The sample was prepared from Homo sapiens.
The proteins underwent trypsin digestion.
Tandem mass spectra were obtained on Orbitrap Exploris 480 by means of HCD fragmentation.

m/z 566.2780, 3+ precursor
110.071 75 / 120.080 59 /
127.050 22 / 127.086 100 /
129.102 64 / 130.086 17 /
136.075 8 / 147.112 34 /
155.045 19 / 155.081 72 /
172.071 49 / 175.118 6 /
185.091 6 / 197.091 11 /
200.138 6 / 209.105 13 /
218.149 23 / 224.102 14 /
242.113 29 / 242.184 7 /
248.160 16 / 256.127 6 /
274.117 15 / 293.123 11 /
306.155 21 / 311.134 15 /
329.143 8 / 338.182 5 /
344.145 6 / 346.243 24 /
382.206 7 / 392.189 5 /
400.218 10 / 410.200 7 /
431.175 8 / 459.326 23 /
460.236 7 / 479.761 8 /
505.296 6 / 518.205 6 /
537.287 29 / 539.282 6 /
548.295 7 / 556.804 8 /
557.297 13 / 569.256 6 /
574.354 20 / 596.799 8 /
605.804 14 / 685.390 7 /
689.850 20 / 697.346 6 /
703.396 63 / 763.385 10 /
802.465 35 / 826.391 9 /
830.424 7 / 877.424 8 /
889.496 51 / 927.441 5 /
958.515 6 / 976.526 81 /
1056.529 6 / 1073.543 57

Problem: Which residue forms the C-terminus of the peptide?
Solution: It is lysine (K).

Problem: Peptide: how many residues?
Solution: 15 residues.

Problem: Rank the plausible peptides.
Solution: GNFPAHPVNEEKETK
Conf.: 99%
Other candidates: n/a

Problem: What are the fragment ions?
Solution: 147.112 [y_1], 248.160 [y_2], 505.296 [y_4], 763.385 [y_6], 877.424 [y_7], 1073.543 [y_9], 605.804 [y_10²⁺], 689.850 [y_12²⁺], 460.236 [y_12³⁺], 172.071 [b_2], 129.102 [y_1-H2O], 130.086 [y_1-NH3], 596.799 [y_10-H2O²⁺], 155.045 [b_2-NH3], 306.155 [int PAH], 569.256 [int PVNEE], 697.346 [int PVNEEK], 110.071 [H immonium], 120.080 [F immonium]
Another precursor seems to contribute: GPSSVEDIKAK, 2+, precursor 565.80. Ions: 155.081 [b_2], 218.149 [y_2], 242.113 [b_3], 329.143 [b_4], 346.243 [y_3], 459.326 [y_4], 574.354 [y_5], 703.396 [y_6], 802.465 [y_7], 889.496 [y_8], 976.526 [y_9]